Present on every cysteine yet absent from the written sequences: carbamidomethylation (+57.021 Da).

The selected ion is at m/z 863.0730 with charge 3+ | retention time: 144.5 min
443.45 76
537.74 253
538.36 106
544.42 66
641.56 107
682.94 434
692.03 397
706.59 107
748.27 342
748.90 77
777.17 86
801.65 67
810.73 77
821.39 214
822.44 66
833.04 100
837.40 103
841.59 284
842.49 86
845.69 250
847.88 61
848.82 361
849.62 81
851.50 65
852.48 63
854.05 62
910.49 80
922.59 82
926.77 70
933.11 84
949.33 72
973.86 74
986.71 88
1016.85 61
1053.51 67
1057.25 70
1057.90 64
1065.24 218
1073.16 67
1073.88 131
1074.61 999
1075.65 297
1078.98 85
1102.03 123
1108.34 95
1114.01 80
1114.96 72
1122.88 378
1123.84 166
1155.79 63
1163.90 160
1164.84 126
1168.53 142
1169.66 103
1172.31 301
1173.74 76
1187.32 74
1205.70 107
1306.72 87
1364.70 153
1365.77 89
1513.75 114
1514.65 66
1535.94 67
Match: unassigned

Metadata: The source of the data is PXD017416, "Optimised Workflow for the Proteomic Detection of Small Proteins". The sample was obtained from Bacillus subtilis subsp. subtilis str. 168. The peptides come from proteins digested with trypsin. MS2 fragmentation method: CID. Fragment masses are of low resolution, good to about 0.5 m/z.